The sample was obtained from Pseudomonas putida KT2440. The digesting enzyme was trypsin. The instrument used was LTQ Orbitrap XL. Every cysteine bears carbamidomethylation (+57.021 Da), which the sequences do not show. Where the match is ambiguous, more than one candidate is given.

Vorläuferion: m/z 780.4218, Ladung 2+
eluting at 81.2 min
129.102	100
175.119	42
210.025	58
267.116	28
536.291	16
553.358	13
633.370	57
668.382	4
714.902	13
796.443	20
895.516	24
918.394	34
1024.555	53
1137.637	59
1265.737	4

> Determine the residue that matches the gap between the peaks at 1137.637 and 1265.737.
That is a gap of 128.100, so it matches lysine (K) (residue mass 128.095).

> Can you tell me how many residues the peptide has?
It contains 12 residues.

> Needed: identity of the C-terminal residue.
Arginine, symbol R.

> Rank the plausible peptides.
{"MYKLEVQDLHKR": "very strong"}

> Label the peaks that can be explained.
{"y1": 175.12, "a2": 267.12, "b4": 536.29, "y4": 553.36, "y10²⁺": 633.37, "y5": 668.38, "y11²⁺": 714.90, "y6": 796.44, "y7": 895.52, "y8": 1024.56, "y9": 1137.64, "y10": 1265.74}

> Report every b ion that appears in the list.
b4.

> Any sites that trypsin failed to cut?
The peptide has 2, after K3 and K11.

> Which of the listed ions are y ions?
y1, y4, y5, y6, y7, y8, y9, y10 and y11.

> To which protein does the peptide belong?
Histidine lysine / arginine / ornithine ABC transporter-ATP binding subunit (hisP, Q88EI0), residues 1 to 12.